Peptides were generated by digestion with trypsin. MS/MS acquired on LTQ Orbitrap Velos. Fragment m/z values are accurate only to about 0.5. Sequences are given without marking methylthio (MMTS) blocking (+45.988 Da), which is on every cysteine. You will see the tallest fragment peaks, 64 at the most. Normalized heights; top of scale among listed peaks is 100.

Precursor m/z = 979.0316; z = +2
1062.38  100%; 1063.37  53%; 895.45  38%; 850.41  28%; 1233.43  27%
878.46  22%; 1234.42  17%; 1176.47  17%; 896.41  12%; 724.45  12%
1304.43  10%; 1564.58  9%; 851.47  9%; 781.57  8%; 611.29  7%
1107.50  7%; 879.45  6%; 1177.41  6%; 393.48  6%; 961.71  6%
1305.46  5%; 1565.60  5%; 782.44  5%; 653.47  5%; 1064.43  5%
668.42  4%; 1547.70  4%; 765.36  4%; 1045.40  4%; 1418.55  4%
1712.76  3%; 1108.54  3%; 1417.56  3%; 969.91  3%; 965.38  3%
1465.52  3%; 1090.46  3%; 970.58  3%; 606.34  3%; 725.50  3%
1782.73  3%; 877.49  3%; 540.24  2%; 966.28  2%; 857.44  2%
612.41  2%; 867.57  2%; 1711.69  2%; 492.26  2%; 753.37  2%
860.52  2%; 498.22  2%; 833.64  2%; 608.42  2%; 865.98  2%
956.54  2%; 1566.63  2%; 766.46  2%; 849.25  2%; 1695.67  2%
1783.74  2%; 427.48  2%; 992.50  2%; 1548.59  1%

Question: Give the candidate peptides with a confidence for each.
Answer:
#1 IILAELAGNPDPFNVFAR [almost certain, 99%]

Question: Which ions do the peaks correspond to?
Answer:
ion	m/z
y4	492.26
y5	606.34
y7	850.41
y8	965.38
y9	1062.38
y10	1176.47
y11	1233.43
y12	1304.43
y13	1417.56
b5	540.24
b6	653.47
b7	724.45
b8	781.57
b9	895.45
b10	992.50
b11	1107.50
b14	1465.52
b15	1564.58
b16	1711.69
b17	1782.73
y9-NH3	1045.40
y16-H2O	1712.76
b9-H2O	877.49
b9-NH3	878.46
b11-NH3	1090.46
b15-NH3	1547.70
prec-H2O++	969.91
b7 13C	725.50
y7 13C	851.47
b9-NH3 13C	879.45
b9 13C	896.41
y8 13C	966.28
y9 13C	1063.37
b11 13C	1108.54
y10 13C	1177.41
y11 13C	1234.42
y12 13C	1305.46
b15-NH3 13C	1548.59
b15 13C	1565.60
b17 13C	1783.74

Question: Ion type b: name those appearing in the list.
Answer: b5, b6, b7, b8, b9, b10, b11, b14, b15, b16 and b17.

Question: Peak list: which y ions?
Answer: y4, y5, y7, y8, y9, y10, y11, y12 and y13.

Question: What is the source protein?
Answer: Cytochrome c oxidase subunit 5B, mitochondrial (BEMITA_LOCUS4124, A0A9P0A625), residues 50 to 67.

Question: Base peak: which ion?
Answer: The peak at m/z 1062.38 comes from y9, that is, the last 9 residues (PDPFNVFAR), charge 1+.